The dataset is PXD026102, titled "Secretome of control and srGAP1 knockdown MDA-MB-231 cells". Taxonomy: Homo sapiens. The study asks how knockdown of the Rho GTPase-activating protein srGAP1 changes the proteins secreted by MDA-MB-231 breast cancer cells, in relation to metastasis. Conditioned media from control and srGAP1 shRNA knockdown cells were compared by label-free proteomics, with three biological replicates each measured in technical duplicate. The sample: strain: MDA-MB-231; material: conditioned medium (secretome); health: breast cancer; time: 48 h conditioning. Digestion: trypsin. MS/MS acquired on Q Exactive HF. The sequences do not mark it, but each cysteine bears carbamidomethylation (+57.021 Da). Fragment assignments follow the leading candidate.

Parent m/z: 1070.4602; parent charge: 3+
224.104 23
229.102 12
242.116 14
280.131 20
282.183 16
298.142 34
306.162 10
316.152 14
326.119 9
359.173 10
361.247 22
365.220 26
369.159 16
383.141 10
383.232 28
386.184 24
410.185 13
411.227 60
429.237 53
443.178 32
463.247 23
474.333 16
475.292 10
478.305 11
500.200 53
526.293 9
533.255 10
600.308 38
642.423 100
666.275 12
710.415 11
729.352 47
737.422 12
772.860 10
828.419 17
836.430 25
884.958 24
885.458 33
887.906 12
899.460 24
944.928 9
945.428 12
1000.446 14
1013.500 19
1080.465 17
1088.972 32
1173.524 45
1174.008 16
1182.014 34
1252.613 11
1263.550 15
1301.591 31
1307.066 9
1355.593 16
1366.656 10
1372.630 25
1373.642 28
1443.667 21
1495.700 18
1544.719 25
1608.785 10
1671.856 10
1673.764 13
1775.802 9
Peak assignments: no assignments
Proposed sequence: no confident match